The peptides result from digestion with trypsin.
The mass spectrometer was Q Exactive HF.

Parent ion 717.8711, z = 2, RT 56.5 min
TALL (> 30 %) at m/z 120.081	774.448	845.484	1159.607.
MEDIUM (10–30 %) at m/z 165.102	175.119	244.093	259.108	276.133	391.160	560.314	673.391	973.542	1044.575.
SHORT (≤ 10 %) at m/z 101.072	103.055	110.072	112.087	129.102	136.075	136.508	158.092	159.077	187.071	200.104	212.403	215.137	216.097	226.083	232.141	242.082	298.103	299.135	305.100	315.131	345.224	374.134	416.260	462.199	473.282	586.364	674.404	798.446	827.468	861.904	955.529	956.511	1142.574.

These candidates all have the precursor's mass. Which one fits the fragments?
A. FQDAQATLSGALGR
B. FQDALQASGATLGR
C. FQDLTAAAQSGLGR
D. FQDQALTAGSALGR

A

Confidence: very high, 99%
Fragment assignments:
101.072  Q immonium
112.087  R-NH3 immonium
120.081  F immonium
158.092  y_1-NH3
159.077  int. DA-CO
175.119  y_1
187.071  int. DA
200.104  int. AQ
215.137  int. TL
216.097  int. SGA
232.141  y_2
244.093  int. QD
259.108  b_2-NH3
276.133  b_2
315.131  int. QDA
345.224  y_3
374.134  b_3-NH3
391.160  b_3
416.260  y_4
462.199  b_4
473.282  y_5
560.314  y_6
673.391  y_7
774.448  y_8
827.468  y_9-H2O
845.484  y_9
955.529  y_10-H2O
956.511  y_10-NH3
973.542  y_10
1044.575  y_11
1142.574  y_12-NH3
1159.607  y_12